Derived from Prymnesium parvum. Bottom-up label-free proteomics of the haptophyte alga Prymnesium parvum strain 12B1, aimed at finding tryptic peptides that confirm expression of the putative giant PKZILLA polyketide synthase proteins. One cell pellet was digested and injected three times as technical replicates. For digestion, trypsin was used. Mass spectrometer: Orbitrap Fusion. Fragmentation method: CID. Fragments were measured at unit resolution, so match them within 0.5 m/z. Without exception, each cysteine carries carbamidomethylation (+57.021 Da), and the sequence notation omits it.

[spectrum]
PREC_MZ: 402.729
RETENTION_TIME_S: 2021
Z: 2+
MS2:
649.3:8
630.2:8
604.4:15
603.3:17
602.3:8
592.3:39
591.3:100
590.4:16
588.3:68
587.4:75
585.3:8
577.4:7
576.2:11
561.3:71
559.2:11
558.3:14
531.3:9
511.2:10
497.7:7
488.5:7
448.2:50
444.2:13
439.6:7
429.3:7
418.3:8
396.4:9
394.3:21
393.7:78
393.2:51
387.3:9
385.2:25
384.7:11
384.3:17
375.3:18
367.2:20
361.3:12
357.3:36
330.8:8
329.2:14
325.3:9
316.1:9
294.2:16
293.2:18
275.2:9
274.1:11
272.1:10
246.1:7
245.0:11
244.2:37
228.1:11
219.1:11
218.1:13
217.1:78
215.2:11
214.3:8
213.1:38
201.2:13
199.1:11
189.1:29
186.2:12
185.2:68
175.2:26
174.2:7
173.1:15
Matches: {"SGVLSSVR": "99%"}
Mods: none; Calculated monoisotopic mass: 803.4501 Da; Intensity explained: 24%; Bond coverage: 6 of 7; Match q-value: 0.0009; Species: Prymnesium parvum; Stretches of unproven order: S1-G2
Annotated peaks: 175.2 (y1) | 244.2 (b3) | 274.1 (y2) | 330.8 (y6^2) | 357.3 (b4) | 361.3 (y3) | 393.7 (precursor-H2O^2) | 448.2 (y4) | 531.3 (b6) | 561.3 (y5) | 630.2 (b7)